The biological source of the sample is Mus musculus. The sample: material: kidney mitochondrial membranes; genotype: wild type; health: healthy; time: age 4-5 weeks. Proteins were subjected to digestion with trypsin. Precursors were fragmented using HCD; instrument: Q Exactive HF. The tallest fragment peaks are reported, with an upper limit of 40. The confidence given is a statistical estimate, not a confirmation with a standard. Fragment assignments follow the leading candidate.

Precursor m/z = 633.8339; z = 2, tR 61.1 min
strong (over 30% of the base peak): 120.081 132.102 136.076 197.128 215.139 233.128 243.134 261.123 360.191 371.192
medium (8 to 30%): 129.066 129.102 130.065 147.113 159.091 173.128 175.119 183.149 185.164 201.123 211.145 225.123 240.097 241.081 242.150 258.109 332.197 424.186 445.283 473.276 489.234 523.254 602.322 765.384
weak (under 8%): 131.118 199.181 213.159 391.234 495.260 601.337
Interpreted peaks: 132.102: y1 +L, 243.134: b2 +EI, 765.384: b6, 371.192: y3-H2O, 225.123: b2-H2O, 215.139: a2, 360.191: PYV internal, 424.186: YPY internal, 473.276: PYVI internal, 523.254: YPYV internal, 601.337: PYVIQ internal, 136.076: Imm-Y
First choice: EIYPYVIQEL
Est. probability: 45%
Lower-ranked matches: something unlisted [55%]